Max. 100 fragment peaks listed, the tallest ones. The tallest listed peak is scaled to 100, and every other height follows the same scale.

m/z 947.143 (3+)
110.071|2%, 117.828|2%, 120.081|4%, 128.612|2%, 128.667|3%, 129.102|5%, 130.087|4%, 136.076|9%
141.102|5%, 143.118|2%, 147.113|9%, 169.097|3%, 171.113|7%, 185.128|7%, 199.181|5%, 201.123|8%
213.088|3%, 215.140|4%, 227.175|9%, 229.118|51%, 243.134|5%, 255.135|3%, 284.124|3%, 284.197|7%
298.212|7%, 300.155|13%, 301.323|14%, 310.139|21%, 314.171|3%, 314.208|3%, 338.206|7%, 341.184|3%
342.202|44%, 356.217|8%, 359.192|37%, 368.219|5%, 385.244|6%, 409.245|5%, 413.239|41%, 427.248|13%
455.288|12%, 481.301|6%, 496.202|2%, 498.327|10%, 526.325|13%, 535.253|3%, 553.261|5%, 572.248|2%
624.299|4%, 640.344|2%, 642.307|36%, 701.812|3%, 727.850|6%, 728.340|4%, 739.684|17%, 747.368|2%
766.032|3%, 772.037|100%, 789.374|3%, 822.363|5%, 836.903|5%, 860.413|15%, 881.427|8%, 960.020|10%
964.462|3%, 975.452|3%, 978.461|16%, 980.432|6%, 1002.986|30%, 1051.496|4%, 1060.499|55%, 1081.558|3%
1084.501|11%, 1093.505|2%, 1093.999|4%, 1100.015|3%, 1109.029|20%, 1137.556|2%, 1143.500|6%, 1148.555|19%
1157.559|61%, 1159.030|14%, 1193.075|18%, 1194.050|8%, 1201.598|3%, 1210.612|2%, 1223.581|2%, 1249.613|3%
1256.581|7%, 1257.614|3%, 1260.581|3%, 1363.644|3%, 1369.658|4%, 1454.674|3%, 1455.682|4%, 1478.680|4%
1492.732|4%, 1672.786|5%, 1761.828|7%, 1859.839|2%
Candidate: VEILAPPN(+0.98)GSVPGDRITFDAFPGEPDK, probability 98%
Molecular formula: C128H195N31O42 | Calculated monoisotopic mass: 2838.4076 Da | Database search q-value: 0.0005 | Protein: Aminoacyl tRNA synthase complex-interacting multifunctional protein 1 (Aimp1, P31230) | Species: Mus musculus | Measured neutral mass: 2838.407 Da | Order taken from the database: V1-E2, G9-V11, P12-D14, R15-F18, P22-E24, P25-D26
Fragment annotation: imm F = 120.081 | y1-H2O = 129.102 | y1-NH3 = 130.087 | internal AP-CO = 141.102 | y1 = 147.113 | internal AP = 169.097 | internal LA = 185.128 | internal IL-CO = 199.181 | a2 = 201.123 | internal PN(+0.98) = 213.088 | internal IT = 215.140 | internal IL = 227.175 | b2 = 229.118 | internal EI = 243.134 | internal PGE = 284.124 | internal ILA = 298.212 | internal PPN(+0.98) = 310.139 | a3 = 314.208 | internal EIL-H2O = 338.206 | y3-H2O = 341.184 | b3 = 342.202 | internal EIL = 356.217 | y3 = 359.192 | b4 = 455.288 | internal PGEPD = 496.202 | a5 = 498.327 | b5 = 526.325 | internal PPN(+0.98)GSV = 553.261 | y6-H2O = 624.299 | internal PGDRIT = 640.344 | y6 = 642.307 | y7 = 789.374 | y8 = 860.413 | y16^2 = 881.427 | y9 = 975.452 | y19^2 = 1002.986 | y20-H2O^2 = 1051.496 | y20^2 = 1060.499 | y21-H2O^2 = 1100.015 | y21^2 = 1109.029 | y22-H2O^2 = 1148.555 | y22^2 = 1157.559 | y23^2 = 1193.075 | y24^2 = 1249.613 | y13 = 1492.732 | y16 = 1761.828

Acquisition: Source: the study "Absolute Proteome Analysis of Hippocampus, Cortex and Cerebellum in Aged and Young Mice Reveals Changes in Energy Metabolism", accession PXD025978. Sampled organism(s): Mus musculus. Sample conditions: strain: C57BL/10J; extract: SDS lysate, MED FASP LysC and trypsin digest. Proteins were subjected to digestion with trypsin. These are HCD spectra acquired on Q Exactive HF.